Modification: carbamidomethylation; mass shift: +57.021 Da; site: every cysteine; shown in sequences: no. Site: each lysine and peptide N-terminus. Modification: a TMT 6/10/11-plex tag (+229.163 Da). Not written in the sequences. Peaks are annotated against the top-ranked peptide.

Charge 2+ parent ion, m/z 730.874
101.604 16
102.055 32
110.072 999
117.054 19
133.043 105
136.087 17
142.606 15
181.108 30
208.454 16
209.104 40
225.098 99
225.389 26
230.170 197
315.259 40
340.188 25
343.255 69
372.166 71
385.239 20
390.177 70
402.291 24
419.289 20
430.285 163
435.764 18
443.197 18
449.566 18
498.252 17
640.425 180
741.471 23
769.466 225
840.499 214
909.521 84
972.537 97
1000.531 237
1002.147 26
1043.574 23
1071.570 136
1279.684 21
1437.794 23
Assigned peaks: {"110.072": "imm. H", "1000.531": "b7", "769.466": "b5", "840.499": "b6", "230.170": "tag ion", "640.425": "b4", "430.285": "b2", "1071.570": "b8", "133.043": "imm. C(cam)", "225.098": "int. HS", "972.537": "a7", "372.166": "y3-H2O", "390.177": "y3", "343.255": "b1", "315.259": "a1", "209.104": "int. AH", "102.055": "imm. E", "181.108": "int. AH-CO", "340.188": "int. PLE", "402.291": "a2", "741.471": "a5", "1043.574": "a8"}
First choice: LSPLEACAHSF
How sure: 0.99
Modifications: only the fixed ones; Molecular formula: C62[13C]4H102N15[15N]O19S; Intensity explained: 89%; Bond coverage: 7 of 10; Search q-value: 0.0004; Source protein: Glycogen synthase kinase-3 alpha (GSK3A, P49840); Position in protein: 392-402; Observed mass: 1459.733 Da

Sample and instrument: Material from Homo sapiens was analysed. The sample: material: lysate mix of HEK293, K-562, HepG2 cells and placenta; method: kinobeads pull-down, TMT labelled. The protease used was trypsin.